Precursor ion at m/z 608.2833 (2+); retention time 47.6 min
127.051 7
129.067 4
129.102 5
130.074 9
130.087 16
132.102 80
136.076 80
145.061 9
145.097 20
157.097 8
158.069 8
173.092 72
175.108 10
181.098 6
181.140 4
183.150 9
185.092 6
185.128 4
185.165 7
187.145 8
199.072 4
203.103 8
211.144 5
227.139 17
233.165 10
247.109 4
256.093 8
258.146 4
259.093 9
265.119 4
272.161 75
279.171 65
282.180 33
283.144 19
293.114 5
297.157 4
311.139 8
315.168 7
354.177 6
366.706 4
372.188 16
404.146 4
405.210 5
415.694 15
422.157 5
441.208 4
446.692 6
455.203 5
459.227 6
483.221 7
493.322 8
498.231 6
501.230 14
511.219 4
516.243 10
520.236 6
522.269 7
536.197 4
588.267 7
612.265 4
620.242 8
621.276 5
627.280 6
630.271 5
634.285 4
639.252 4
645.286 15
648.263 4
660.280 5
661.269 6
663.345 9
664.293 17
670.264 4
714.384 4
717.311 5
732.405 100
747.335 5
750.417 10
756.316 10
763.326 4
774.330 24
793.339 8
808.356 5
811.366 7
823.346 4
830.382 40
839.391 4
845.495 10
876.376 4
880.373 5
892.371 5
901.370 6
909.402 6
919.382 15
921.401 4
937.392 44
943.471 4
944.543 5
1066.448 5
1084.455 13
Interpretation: GSEK[+114.0429]EEYFI
Estimated confidence: 99%
Calculated mass: 1214.5455 Da
Intensity explained: 37%
Bonds covered: 6 of 8
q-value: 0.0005
Source protein: Small cell adhesion glycoprotein (SMAGP, Q0VAQ4)
Position in protein: 89-97
Species: Homo sapiens
Observed mass: 1214.552 Da
Stretches of unproven order: G1-S2, E3-K4
Peak annotations: 132.102 -> y1, 279.171 -> y2, 145.061 -> b2, 516.243 -> b4, 645.286 -> b5, 774.330 -> b6, 937.392 -> b7, 1084.455 -> b8, 127.051 -> b2-H2O, 256.093 -> b3-H2O, 498.231 -> b4-H2O, 627.280 -> b5-H2O, 756.316 -> b6-H2O, 919.382 -> b7-H2O, 1066.448 -> b8-H2O, 909.402 -> a7, 404.146 -> internal EEY-H2O, 422.157 -> internal EEY, 483.221 -> internal EK[+114.0429]E-H2O, 501.230 -> internal EK[+114.0429]E, 588.267 -> internal SEK[+114.0429]E, 630.271 -> internal EK[+114.0429]EE, 664.293 -> internal K[+114.0429]EEY, 136.076 -> immonium Y

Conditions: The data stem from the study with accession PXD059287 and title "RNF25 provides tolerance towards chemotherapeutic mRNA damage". The material is from Homo sapiens. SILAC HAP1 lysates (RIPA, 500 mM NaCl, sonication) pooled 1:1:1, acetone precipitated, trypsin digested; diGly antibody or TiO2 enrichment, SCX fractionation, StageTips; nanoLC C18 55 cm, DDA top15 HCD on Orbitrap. Recorded for this sample: strain: HAP1; material: cells; dose: 5 µM; time: 4 hours; extract: diGly (ubiquitin remnant) peptide enrichment. The protein sample was treated with trypsin for digestion. The instrument was Q Exactive Plus, and the fragmentation method was HCD.